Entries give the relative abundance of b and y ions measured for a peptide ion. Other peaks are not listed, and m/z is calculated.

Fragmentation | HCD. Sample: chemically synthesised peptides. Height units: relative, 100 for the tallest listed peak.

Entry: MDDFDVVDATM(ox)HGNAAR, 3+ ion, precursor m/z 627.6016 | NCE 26
175.119	9	y1
246.156	3	y2
247.075	39	b2
362.102	46	b3
472.722	21	y9(2+)
488.258	13	y5
509.170	4	b4
530.235	39	y10(2+)
579.770	78	y11(2+)
624.197	12	b5
625.316	15	y6
629.304	65	y12(2+)
686.817	94	y13(2+)
723.265	9	b6
760.352	47	y14(2+)
772.352	3	y7
817.865	96	y15(2+)
873.400	8	y8
875.378	100	y16(2+)
944.437	9	y9
1059.464	16	y10

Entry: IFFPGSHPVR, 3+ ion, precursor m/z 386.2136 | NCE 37
175.119	42	y1
186.124	2	y3(2+)
254.653	12	y4(2+)
261.160	9	b2
274.187	5	y2
298.169	7	y5(2+)
326.680	12	y6(2+)
371.240	100	y3
375.206	40	y7(2+)
508.299	20	y4
595.331	21	y5
652.353	82	y6
749.405	55	y7

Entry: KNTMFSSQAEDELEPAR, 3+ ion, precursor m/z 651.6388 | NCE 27
172.108	7	y3(2+)
175.119	26	y1
343.209	100	y3
355.171	5	b6(2+)
462.716	6	b8(2+)
472.251	67	y4
475.233	21	b4
479.727	6	y8(2+)
498.234	17	b9(2+)
585.336	67	y5
620.269	7	b11(2+)
622.302	30	b5
684.790	9	b12(2+)
709.334	19	b6
714.378	27	y6
796.366	12	b7
829.405	70	y7
924.424	23	b8
958.448	35	y8
995.461	14	b9
1029.485	26	y9
1124.504	6	b10
1368.574	6	b12

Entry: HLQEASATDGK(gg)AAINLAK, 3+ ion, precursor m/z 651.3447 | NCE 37
147.113	45	y1
218.150	43	y2
251.150	84	b2
290.148	5	b5(2+)
331.234	17	y3
379.209	20	b3
445.277	37	y4
471.790	5	y8(2+)
508.251	44	b4
558.361	31	y5
579.289	43	b5
629.398	51	y6
666.321	42	b6
700.435	100	y7
737.358	30	b7
754.379	4	b14(2+)
953.432	18	b9
999.595	13	y9
1010.454	15	b10
1114.621	8	y10

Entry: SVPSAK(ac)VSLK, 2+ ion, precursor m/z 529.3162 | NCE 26
187.108	4	b2
436.266	100	y8(2+)
687.440	2	y6
774.472	4	y7
871.525	14	y8